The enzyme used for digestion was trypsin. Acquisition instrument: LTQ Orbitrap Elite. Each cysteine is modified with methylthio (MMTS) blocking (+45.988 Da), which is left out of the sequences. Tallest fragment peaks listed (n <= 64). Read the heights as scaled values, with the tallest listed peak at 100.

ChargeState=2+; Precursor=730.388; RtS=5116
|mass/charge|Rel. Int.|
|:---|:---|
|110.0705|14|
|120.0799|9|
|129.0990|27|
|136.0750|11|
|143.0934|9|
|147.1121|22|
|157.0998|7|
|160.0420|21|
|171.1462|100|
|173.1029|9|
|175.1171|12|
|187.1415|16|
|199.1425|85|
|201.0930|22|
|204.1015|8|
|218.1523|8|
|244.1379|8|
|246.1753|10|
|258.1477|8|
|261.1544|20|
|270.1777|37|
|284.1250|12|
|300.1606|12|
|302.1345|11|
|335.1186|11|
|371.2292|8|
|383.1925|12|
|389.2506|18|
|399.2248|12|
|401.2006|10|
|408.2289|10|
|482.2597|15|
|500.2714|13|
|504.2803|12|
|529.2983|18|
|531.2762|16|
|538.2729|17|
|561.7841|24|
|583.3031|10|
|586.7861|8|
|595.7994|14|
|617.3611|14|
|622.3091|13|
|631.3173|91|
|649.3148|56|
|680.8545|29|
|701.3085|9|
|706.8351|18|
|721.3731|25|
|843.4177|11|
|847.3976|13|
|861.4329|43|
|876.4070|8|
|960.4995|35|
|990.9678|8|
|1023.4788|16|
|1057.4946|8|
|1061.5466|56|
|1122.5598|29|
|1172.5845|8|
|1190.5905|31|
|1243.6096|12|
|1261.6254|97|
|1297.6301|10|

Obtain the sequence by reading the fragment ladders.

The precursor sits at m/z 730.388 with charge 2+, so the neutral mass is 1458.761 Da.

The y ladder begins at 19.018 (water plus a proton) and is read from the C-terminus:
y1 147.1121: +128.0943 = K
y2 261.1544: +114.0423 = N
y3 389.2506: +128.0962 = K
y4 504.2803: +115.0297 = D
y5 617.3611: +113.0808 = L/I
y7 861.4329: +244.0718 = possibly D + E, or M(+15.99) + P (order not shown)
y8 960.4995: +99.0666 = V
y9 1061.5466: +101.0471 = T
y10 1190.5905: +129.0439 = E
y11 1261.6254: +71.0349 = A
Last y ion to whole peptide (MH+): 198.14 = maybe V + V

b ions: N-terminus first, starting mass one proton (1.007):
b2 199.1425: +198.1352 = maybe V + V
b3 270.1777: +71.0352 = A
b4 399.2248: +129.0471 = E
b5 500.2714: +101.0466 = T
b? 843.4177: +343.1463 = a stretch of undetermined residues

So far the sequence reads {198.1352}AETV{244.0718}LDKNK, with masses in place of the unread parts. Each L may be isoleucine.

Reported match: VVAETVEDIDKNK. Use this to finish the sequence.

198.1352 = VV (calculated 198.137)
244.0718 = ED (calculated 244.070)
Calculated mass 1458.757 Da; observed 1458.761 Da.

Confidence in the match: 0.99
Peak assignments: a2 at 171.1462, y11 at 1261.6254, y11 2+ at 631.3173, b2 at 199.1425, y9 at 1061.5466, y7 at 861.4329, b3 at 270.1777, y8 at 960.4995, y10 at 1190.5905, y12 2+ at 680.8545, precursor-H2O 2+ at 721.3731, y1 at 147.1121, y2 at 261.1544, y3 at 389.2506, y9 2+ at 531.2762, b5-H2O at 482.2597, y5 at 617.3611, y10 2+ at 595.7994, y11-H2O 2+ at 622.3091, b5 at 500.2714, internal-AET-H2O at 284.1250, b4 at 399.2248, y4 at 504.2803, y11-H2O at 1243.6096, b8 at 843.4177, internal-AET at 302.1345, internal-VAET at 401.2006, y10-H2O 2+ at 586.7861, y10-H2O at 1172.5845, a4 at 371.2292